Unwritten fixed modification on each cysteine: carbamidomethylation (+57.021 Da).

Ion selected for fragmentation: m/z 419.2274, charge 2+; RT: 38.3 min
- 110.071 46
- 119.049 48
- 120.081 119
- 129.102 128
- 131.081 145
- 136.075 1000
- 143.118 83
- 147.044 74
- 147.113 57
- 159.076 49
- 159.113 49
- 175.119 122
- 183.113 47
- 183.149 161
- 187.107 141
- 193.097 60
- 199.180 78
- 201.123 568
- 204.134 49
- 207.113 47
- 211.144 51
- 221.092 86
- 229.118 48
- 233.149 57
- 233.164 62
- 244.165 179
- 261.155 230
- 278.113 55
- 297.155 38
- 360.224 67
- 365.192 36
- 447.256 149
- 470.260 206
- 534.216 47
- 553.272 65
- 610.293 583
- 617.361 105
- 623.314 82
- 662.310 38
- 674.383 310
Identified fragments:
129.102	y1-H2O+
136.075	imm(Y)
147.113	y1+
183.113	internal-IS-H2O
187.107	y2-NH3+
193.097	a2+
201.123	internal-IS
204.134	y2+
221.092	b2+
261.155	y3+
278.113	b3+
360.224	y4+
447.256	y5+
617.361	y7+
674.383	y8+
Candidate: YGGISVGGK [99%]
Formula: C37H60N10O12 | Error: +1.2 ppm | Intensity explained: 55% | Cleavages seen: 8 of 8

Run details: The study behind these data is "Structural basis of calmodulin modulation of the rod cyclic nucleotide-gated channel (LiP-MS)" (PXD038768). The sample was taken from Bos taurus. Sample details: material: rod outer segment membranes. Digested with trypsin. MS/MS on Orbitrap Exploris 480, fragmentation by HCD.